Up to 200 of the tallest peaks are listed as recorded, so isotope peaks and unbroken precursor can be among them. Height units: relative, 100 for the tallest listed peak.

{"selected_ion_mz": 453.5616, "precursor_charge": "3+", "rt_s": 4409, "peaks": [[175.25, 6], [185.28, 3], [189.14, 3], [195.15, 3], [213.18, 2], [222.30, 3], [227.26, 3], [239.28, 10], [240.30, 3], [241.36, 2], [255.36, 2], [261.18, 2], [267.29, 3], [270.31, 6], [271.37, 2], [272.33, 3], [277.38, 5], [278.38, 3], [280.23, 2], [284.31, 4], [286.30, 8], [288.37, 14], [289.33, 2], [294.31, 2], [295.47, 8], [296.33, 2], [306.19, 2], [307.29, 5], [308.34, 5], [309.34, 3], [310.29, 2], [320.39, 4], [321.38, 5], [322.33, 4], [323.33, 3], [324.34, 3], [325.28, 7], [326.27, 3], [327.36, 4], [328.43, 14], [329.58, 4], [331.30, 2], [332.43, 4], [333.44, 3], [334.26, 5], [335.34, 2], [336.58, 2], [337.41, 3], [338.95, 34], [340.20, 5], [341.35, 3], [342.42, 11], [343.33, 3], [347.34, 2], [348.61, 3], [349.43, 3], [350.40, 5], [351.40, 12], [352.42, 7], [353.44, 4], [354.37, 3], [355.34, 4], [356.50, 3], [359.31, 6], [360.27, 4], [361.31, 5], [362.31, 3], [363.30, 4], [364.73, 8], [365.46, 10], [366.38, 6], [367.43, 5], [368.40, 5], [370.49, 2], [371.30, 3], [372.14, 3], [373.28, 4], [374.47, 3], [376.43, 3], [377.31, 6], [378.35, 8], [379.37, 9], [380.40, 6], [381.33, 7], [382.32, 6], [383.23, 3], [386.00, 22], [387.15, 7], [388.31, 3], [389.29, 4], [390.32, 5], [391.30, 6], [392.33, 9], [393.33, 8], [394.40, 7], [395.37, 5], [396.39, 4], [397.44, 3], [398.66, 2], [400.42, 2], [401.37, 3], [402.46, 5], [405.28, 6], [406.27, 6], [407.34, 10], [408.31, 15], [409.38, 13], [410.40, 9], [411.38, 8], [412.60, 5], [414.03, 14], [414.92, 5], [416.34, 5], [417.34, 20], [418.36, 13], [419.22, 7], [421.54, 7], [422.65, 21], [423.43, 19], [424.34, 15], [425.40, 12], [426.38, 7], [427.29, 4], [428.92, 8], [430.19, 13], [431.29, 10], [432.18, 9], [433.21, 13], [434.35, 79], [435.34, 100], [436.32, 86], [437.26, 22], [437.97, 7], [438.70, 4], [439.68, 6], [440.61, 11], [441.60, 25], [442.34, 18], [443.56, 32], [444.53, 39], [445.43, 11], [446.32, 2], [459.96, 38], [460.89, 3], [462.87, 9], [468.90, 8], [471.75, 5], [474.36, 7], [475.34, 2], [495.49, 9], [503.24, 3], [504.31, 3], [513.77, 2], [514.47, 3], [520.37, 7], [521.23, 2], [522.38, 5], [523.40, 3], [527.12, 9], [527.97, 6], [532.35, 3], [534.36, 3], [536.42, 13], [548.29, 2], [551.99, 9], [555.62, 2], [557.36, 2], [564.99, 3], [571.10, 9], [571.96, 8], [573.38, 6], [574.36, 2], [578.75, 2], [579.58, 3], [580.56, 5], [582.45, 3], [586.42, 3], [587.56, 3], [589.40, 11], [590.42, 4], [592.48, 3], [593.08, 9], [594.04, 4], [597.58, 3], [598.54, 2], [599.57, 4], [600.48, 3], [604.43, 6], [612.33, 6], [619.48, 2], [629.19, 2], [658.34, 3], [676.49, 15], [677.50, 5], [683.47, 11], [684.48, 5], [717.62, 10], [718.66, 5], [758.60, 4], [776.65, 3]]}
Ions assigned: 459.96 is y7-H2O(2+), 338.95 is y5(2+), 386.00 is b7(2+), 417.34 is y3, 676.49 is y5, 288.37 is y2, 536.42 is b9(2+), 589.40 is y4, 683.47 is b6, 342.42 is b6(2+), 239.28 is b2, 593.08 is b10(2+), 468.90 is y7(2+), 677.50 is y5+i, 684.48 is b6+i, 590.42 is y4+i
Peptide candidates: {"THLAPYSD(cam)ELR": 0.60, "THLAPYSDE(cam)LR": 0.10}
Measured neutral mass: 1357.663 Da

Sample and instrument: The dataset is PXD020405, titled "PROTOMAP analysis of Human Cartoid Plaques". This sample is of Homo sapiens origin. Experimental condition: material: carotid atherosclerotic plaque tissue; clinical group: carotid atherosclerosis; method: SDS-PAGE in-gel tryptic digest, label-free LC-MS/MS; fraction: gel band 19. Proteolysis was carried out with trypsin. How were the ions fragmented? By CID. Expect fragment mass errors of up to 0.5 m/z.